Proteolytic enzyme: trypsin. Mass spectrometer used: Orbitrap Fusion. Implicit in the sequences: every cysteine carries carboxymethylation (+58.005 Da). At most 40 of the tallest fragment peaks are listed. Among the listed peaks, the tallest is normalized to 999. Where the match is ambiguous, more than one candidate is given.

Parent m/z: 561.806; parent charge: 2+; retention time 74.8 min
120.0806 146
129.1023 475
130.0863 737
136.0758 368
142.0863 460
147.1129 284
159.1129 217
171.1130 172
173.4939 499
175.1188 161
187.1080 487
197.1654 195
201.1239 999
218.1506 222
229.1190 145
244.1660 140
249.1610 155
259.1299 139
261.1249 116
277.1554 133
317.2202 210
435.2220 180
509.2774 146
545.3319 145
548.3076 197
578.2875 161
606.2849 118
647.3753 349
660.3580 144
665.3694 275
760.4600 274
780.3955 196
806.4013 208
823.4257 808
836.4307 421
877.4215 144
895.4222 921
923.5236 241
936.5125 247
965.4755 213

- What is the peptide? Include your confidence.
  1) VTVDDYLVAK (0.99)

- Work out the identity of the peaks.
  129.1023 = y1-H2O; 130.0863 = y1-NH3; 136.0758 = Imm-Y; 147.1129 = y1; 201.1239 = b2; 218.1506 = y2; 317.2202 = y3; 806.4013 = b7; 823.4257 = y7
Likely also present: TPYIVLSGSGK, charge 2, m/z 561.31; its peaks: 435.2220 = y5; 548.3076 = y6; 647.3753 = y7; 760.4600 = y8; 923.5236 = y9